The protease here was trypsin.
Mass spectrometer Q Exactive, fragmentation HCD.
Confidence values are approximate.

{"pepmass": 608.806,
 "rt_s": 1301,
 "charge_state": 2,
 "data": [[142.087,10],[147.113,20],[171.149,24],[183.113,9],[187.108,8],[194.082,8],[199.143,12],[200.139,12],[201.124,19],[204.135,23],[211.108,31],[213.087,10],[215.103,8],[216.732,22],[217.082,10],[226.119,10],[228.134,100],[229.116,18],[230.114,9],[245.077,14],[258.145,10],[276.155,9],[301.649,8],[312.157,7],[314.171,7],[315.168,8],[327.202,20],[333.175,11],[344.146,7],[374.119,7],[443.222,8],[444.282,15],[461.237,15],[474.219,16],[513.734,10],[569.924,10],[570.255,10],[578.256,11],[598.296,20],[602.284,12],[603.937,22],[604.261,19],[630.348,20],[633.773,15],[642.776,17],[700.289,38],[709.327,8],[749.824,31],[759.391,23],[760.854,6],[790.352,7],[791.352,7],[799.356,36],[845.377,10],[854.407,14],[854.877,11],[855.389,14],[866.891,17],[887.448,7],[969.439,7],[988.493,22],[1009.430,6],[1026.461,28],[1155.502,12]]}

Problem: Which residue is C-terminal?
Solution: Lysine, i.e. K.

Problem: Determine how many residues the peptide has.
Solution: Its length is 11 residues.

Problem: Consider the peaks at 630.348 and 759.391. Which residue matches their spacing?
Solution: The spacing of 129.043 matches glutamate (E), whose residue mass is 129.043.

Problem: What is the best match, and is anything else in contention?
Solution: VETQEGEPTVK
Match probability: 99%

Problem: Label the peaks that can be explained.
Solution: [(147.113, "y1+"), (444.282, "y4+"), (630.348, "y6+"), (759.391, "y7+"), (887.448, "y8+"), (988.493, "y9+"), (229.116, "b2+"), (211.108, "b2-H2O+"), (312.157, "b3-H2O+"), (201.124, "a2+")]

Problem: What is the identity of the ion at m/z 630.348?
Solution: m/z 630.348 = y6+; the last 6 residues (GEPTVK), charge 1+.